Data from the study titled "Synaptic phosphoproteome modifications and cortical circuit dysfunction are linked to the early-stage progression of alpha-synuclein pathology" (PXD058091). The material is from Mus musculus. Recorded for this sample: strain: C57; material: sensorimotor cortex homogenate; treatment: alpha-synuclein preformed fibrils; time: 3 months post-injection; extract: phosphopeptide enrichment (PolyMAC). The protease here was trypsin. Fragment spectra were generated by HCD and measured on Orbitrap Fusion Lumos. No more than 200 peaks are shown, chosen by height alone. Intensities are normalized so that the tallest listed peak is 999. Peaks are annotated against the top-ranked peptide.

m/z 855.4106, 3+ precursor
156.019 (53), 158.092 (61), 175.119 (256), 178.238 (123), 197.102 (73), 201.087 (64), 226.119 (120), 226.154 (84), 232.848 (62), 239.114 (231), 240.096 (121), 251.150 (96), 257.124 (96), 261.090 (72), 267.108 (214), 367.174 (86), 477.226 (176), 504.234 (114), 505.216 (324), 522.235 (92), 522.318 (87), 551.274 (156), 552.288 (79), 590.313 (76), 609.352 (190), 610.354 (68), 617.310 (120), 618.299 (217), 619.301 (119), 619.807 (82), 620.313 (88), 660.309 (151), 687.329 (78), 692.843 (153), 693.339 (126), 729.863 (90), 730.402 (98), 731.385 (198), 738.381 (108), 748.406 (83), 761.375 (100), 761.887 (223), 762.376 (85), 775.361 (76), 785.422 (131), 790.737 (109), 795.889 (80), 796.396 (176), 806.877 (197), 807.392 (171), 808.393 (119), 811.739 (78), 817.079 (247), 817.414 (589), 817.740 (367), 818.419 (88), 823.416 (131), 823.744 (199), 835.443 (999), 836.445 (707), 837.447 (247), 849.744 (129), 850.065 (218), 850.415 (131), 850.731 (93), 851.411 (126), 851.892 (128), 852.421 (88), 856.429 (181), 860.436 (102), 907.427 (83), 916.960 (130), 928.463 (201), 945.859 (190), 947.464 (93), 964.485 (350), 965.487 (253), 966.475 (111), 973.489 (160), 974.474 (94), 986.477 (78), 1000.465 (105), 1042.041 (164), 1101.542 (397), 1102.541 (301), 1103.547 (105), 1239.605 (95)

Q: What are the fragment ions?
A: 175.119 (y1 +R) | 522.318 (y4 +PHL) | 609.352 (y5 +S) | 738.381 (y6 +E) | 835.443 (y7 +P) | 964.485 (y8 +E) | 1101.542 (y9 +H) | 551.274 (y9++) | 761.375 (y13++) | 257.124 (b2 +QQ) | 522.235 (b4 +QH) | 748.406 (b6 +LL) | 1239.605 (b10) | 158.092 (y1-NH3) | 947.464 (y8-NH3) | 795.889 (y14-H3PO4++) | 239.114 (b2-H2O) | 240.096 (b2-NH3) | 367.174 (b3-H2O) | 504.234 (b4-H2O) | 505.216 (b4-NH3) | 617.310 (b5-H2O) | 618.299 (b5-NH3) | 730.402 (b6-H2O) | 731.385 (b6-NH3) | 849.744 (p-NH3+++) | 251.150 (HL internal) | 267.108 (HE internal) | 610.354 (y5 M+1) | 619.301 (b5-NH3 M+1) | 836.445 (y7 M+1) | 837.447 (y7 M+2) | 965.487 (y8 M+1) | 1102.541 (y9 M+1) | 1103.547 (y9 M+2)

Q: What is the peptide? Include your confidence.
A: QQQHLLQS(+79.97)PVSHHEPESPHLR - 0.95

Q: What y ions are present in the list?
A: y1, y4, y5, y6, y7, y8, y9 and y13.

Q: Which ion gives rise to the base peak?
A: m/z 835.443: y7, the last 7 residues (PESPHLR), charge 1+.